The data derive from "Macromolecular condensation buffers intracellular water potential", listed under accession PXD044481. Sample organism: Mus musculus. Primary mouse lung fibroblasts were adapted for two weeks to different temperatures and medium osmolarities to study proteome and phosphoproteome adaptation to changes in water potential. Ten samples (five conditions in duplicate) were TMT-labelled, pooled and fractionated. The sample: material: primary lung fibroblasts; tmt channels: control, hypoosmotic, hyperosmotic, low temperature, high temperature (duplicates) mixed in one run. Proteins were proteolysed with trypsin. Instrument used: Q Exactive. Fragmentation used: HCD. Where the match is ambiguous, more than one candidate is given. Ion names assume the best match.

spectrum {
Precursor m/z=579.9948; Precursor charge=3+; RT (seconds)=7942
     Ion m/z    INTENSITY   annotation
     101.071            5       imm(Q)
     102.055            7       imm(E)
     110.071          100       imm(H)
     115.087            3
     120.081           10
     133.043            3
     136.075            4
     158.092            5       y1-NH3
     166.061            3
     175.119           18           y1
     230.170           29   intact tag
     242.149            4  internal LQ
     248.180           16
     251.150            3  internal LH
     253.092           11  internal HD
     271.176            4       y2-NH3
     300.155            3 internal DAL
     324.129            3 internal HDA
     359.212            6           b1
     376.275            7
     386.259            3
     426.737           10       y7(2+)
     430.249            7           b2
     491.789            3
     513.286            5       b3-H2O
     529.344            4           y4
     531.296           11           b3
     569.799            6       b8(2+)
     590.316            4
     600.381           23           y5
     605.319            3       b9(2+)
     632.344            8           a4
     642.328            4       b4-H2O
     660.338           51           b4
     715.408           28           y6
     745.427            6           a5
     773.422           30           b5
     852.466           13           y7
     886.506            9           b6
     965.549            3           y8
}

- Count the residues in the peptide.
  13 residues in total.

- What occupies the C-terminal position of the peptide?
  R, that is, arginine.

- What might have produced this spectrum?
  [+229.1629]-EATELLHDALQIR
Reliability: 0.99

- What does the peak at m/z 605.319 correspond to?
  The ion at m/z 605.319 is b9(2+), corresponding to the first 9 residues (EATELLHDA), charge 2+.